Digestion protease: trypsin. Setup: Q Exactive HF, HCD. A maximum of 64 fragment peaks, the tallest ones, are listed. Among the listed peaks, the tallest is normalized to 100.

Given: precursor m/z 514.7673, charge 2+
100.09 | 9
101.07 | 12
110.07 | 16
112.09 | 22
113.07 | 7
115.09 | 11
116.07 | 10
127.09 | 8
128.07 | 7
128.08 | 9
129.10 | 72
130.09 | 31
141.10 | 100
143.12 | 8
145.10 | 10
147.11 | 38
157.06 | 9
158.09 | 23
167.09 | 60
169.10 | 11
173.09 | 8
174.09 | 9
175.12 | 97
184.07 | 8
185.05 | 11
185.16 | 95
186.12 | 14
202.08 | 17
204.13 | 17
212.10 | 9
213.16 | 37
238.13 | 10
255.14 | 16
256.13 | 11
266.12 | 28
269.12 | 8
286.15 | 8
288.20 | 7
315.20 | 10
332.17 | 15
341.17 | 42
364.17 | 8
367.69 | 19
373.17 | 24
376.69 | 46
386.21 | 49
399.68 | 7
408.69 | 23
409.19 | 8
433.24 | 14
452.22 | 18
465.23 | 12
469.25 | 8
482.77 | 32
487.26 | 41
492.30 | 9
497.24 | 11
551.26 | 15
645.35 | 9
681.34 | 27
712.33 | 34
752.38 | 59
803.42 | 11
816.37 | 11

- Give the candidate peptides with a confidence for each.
  VIAH(+57.02)TQM(+15.99)R
Confidence: strong, 90%

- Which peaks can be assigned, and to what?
  y1 = 175.12; y4 = 551.26; y5++ = 373.17; y6 = 816.37; y6++ = 408.69; y7++ = 465.23; b2 = 213.16; y1-NH3 = 158.09; y3-CH4SO = 386.21; y4-CH4SO = 487.26; y5-CH4SO = 681.34; y5-CH4SO++ = 341.17; y5-H2O++ = 364.17; y6-CH4SO = 752.38; y6-CH4SO++ = 376.69; y6-H2O++ = 399.68; y7-CH4SO++ = 433.24; a2 = 185.16; precursor-CH4SO++ = 482.77; imm(Q) = 101.07; imm(H) = 110.07; imm(R-NH3) = 112.09

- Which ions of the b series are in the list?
  b2.

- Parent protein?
  Large ribosomal subunit protein uL3 (RPL3, P39023), residues 162 to 169.

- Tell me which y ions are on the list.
  y1, y4, y5, y6 and y7.

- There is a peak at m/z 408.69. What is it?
  The ion y6++ gives the peak at m/z 408.69; it corresponds to the last 6 residues (AHTQMR), charge 2+.